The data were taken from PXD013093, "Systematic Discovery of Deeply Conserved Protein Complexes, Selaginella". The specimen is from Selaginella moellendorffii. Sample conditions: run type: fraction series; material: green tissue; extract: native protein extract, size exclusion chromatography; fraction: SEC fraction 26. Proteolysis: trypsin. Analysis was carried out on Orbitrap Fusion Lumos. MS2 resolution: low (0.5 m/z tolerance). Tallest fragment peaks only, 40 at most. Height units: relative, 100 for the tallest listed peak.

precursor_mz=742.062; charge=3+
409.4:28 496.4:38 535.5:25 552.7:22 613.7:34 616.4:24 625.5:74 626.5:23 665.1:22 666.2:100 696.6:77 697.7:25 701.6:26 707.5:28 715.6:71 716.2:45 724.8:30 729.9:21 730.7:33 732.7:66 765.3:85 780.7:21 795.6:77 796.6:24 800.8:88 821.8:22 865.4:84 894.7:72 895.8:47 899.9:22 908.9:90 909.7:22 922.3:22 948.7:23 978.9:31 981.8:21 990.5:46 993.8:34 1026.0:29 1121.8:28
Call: EHAPVALGASGIQVVVAESYAR (0.99)
Elemental formula: C98H158N28O31
Bond coverage: 10 of 21
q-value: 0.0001
Measured neutral mass: 2223.164 Da
Ion assignments: 666.2 is b14++ | 908.9 is b19++ | 800.8 is b17++ | 765.3 is b16++ | 865.4 is b18++ | 795.6 is y7+ | 696.6 is y6+ | 625.5 is y5+ | 894.7 is y8+ | 715.6 is b15++ | 990.5 is b20++ | 496.4 is y4+ | 993.8 is y9+ | 1026.0 is b21++ | 409.4 is y3+ | 1121.8 is y10+ | 697.7 is y6+ M+1 | 616.4 is b13++ | 796.6 is y7+ M+1 | 626.5 is y5+ M+1 | 552.7 is b12++